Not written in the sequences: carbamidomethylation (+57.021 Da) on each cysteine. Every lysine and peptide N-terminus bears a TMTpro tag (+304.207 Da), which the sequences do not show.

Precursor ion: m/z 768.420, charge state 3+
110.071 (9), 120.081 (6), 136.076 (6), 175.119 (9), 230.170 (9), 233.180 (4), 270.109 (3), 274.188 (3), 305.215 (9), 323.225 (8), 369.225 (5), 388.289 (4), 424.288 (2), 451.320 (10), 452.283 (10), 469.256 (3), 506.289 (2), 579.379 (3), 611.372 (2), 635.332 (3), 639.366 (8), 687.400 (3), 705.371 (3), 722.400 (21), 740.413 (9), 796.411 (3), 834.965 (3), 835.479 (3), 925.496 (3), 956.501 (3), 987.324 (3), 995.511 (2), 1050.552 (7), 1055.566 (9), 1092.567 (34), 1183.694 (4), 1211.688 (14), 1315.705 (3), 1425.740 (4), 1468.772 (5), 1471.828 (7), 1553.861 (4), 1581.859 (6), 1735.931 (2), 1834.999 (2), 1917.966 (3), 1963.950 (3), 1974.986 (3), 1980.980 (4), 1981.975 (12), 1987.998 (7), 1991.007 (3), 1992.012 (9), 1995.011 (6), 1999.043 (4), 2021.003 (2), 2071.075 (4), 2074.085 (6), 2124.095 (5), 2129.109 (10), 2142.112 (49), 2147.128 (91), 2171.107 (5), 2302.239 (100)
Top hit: GGSESGKPCIPGVFFR (firm, 99%)
Mods: only the fixed ones
Calculated mass: 2302.2389 Da
Intensity explained: 22%
Species: Rattus norvegicus
Order taken from the database: G1-S3, S5-K7, P11-G12
Peaks accounted for: 1092.57 [y9], 722.40 [y6], 1211.69 [b7], 175.12 [y1], 305.22 [tag ion], 1581.86 [b10], 120.08 [imm. F], 1468.77 [b9], 1183.69 [a7], 1553.86 [a10], 835.48 [y7], 469.26 [y3], 705.37 [y6-NH3], 635.33 [b4], 834.97 [y12++], 1735.93 [b12], 1835.00 [b13], 995.51 [y8], 506.29 [b3]

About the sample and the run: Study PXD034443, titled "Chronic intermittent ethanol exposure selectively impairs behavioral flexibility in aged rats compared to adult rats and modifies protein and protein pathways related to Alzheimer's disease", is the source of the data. The sample comes from Rattus norvegicus. Sample conditions: material: hippocampus; time: young adult (8 weeks old at start); tmt mix: ethanol gavage and water gavage rats; fraction: 15. For digestion, trypsin was used. MS/MS acquired on Q Exactive HF.